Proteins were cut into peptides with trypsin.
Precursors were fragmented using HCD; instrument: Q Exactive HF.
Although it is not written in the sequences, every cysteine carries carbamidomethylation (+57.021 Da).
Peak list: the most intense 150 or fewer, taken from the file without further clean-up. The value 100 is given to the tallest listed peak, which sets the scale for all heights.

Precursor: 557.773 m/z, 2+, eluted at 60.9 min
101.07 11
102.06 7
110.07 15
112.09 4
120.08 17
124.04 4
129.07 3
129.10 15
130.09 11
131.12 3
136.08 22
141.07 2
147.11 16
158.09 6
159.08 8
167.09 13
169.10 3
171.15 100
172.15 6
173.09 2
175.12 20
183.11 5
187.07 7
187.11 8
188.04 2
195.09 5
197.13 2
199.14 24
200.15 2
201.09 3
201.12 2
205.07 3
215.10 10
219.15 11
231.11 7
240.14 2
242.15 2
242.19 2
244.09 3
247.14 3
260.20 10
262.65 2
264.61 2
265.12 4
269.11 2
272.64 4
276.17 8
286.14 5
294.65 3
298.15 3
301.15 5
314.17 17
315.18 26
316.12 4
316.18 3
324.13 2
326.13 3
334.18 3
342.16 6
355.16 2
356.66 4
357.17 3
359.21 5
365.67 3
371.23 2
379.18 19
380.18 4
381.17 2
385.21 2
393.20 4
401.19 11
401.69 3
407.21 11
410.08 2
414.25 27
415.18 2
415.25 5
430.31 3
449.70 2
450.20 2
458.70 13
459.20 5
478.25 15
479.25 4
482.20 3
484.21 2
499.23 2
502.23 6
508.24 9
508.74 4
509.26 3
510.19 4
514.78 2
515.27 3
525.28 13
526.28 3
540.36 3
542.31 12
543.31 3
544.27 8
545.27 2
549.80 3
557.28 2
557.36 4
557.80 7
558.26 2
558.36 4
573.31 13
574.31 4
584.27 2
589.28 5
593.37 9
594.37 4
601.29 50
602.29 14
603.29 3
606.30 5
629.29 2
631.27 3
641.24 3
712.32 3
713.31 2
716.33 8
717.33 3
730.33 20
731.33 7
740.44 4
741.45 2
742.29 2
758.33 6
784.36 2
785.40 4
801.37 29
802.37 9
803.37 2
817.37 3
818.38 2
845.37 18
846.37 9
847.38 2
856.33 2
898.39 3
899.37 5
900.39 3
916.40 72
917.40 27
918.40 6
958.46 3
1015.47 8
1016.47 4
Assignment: VVDAEGHMTR - near certain, 99%
PTMs: none; Elemental formula: C45H75N15O16S; Calculated mass: 1113.5237 Da; Intensity explained: 55%; Bonds covered: 9 of 9; Measured neutral mass: 1113.531 Da; Peptide ends: one end was not made by the enzyme; Order taken from the database: none
Labelled peaks: 175.12 y1+ +R, 276.17 y2+ +T, 407.21 y3+ +M, 544.27 y4+ +H, 601.29 y5+ +G, 301.15 y5++, 730.33 y6+ +E, 365.67 y6++, 801.37 y7+ +A, 401.19 y7++, 916.40 y8+ +D, 458.70 y8++, 1015.47 y9+ +V, 508.24 y9++, 199.14 b2+ +VV, 314.17 b3+ +D, 385.21 b4+ +A, 158.09 y1-NH3+, 584.27 y5-NH3+, 712.32 y6-H2O+, 356.66 y6-H2O++, 898.39 y8-H2O+, 899.37 y8-NH3+, 449.70 y8-H2O++, 499.23 y9-H2O++, 171.15 a2+, 159.08 DA-CO internal, 167.09 GH-CO internal, 173.09 AE-CO internal, 187.07 DA internal, 187.11 VD-CO internal, 195.09 GH internal, 201.09 AE internal, 215.10 VD internal, 269.11 HM internal, 286.14 VDA internal, 316.12 DAE internal, 324.13 EGH internal, 326.13 GHM internal, 415.18 VDAE internal, 102.06 imm(E), 110.07 imm(H), 112.09 imm(R-NH3), 172.15 a2+ M+1, 200.15 b2+ M+1, 401.69 y7++ M+1, 450.20 y8-H2O++ M+1, 459.20 y8++ M+1, 508.74 y9++ M+1, 545.27 y4+ M+1, 602.29 y5+ M+1, 731.33 y6+ M+1, 802.37 y7+ M+1, 803.37 y7+ M+2, 917.40 y8+ M+1, 918.40 y8+ M+2, 1016.47 y9+ M+1